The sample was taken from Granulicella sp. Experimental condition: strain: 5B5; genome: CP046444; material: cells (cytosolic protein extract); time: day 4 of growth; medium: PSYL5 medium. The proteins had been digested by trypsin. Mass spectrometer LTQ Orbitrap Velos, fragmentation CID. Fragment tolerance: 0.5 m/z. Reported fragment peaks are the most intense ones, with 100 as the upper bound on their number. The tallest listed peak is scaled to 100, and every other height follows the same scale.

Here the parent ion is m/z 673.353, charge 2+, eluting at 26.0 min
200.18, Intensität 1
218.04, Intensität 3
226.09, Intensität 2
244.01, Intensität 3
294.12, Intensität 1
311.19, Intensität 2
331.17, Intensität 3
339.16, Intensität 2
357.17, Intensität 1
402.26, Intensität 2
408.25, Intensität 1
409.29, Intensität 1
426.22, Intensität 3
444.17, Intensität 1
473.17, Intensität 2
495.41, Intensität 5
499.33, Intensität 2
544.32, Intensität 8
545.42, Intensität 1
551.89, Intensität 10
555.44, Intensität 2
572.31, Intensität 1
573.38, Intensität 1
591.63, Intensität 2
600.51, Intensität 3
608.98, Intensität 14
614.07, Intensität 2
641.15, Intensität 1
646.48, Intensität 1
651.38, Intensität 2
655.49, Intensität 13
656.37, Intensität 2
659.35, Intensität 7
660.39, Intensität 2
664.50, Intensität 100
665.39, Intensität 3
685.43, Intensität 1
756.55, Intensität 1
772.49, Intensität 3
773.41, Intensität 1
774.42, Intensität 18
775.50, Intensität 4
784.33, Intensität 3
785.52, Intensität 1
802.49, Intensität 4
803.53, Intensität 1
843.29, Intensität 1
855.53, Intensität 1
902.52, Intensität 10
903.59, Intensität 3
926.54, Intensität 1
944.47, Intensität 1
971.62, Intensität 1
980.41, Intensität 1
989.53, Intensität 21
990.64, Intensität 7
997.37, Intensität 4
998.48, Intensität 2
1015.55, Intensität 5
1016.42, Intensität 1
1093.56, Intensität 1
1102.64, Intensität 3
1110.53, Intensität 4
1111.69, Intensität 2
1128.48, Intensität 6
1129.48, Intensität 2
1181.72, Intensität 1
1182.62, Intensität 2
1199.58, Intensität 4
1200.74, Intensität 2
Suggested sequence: ENISKDDAAALAK - 0.99
Modifications: none | Elemental formula: C56H96N16O22 | Monoisotopic mass: 1344.6885 Da | Matched intensity: 75% | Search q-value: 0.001 | Protein: Large ribosomal subunit protein bL12 (rplL, A0A7W7ZAJ9) | Order not fixed by the main ion series: A12-K13
Peaks accounted for:
y2 +AK	218.04
y3 +L	331.17
y8	774.42
y9 +K	902.52
y10 +S	989.53
y10(2+)	495.41
y11 +I	1102.64
y11(2+)	551.89
y12(2+) +N	608.98
b2 +EN	244.01
b7	802.49
b10 +AAA	1015.55
b11 +L	1128.48
b2-18	226.09
b4-18	426.22
b7-18	784.33
b10-18	997.37
b11-18	1110.53
y6 or a5	544.32
prec-18(2+)	664.50
y8 13C	775.50
b7-18 13C	785.52
b7 13C	803.53
y9 13C	903.59
y10 13C	990.64
b10 13C	1016.42
b11-18 13C	1111.69
b11 13C	1129.48